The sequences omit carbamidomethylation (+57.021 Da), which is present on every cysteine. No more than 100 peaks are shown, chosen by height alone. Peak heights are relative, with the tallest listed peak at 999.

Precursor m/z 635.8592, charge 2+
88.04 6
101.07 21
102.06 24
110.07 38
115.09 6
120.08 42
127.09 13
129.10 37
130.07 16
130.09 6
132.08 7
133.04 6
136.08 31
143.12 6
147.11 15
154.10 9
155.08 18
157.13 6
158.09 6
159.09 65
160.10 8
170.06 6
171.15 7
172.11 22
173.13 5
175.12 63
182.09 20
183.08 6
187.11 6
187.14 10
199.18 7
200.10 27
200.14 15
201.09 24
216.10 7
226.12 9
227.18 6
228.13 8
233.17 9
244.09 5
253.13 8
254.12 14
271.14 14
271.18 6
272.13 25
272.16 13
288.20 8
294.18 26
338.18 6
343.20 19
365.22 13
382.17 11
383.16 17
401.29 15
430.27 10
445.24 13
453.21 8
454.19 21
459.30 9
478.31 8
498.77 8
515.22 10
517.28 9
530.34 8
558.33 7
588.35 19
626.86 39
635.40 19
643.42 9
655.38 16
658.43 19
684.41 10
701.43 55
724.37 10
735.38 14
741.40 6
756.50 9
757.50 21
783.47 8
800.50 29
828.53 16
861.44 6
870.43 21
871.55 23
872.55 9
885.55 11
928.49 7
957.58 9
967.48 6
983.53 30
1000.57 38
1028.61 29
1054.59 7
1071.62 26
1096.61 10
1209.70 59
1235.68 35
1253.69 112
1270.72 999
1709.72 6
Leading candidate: NRDELLELIR
Probability correct: 0.90
Modified residues: none | Formula: C54H95N17O18 | Error: -0.2 ppm | Matched intensity: 49% | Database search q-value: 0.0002 | Precursor neutral mass: 1269.704 Da | Order not shown by the fragments: N1-R2
Ion assignments:
m/z 88.04: immonium D
m/z 102.06: immonium E
m/z 158.09: y1-NH3
m/z 175.12: y1
m/z 271.18: y2-NH3
m/z 288.20: y2
m/z 401.29: y3
m/z 515.22: b4
m/z 530.34: y4
m/z 626.86: precursor-H2O^2
m/z 643.42: y5
m/z 724.37: b6-NH3
m/z 741.40: b6
m/z 756.50: y6
m/z 870.43: b7
m/z 885.55: y7
m/z 983.53: b8
m/z 1000.57: y8
m/z 1096.61: b9
m/z 1270.72: precursor

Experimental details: The sample is from Enterobacter cloacae. The sample: strain: ATCC 23355; material: cell lysate; extract: streptavidin enrichment of click-labelled proteins. Enzymatic digestion was performed using trypsin. Measured on Q Exactive Plus. Processing: isotope clusters collapsed and converted to charge 1; other peaks left as measured.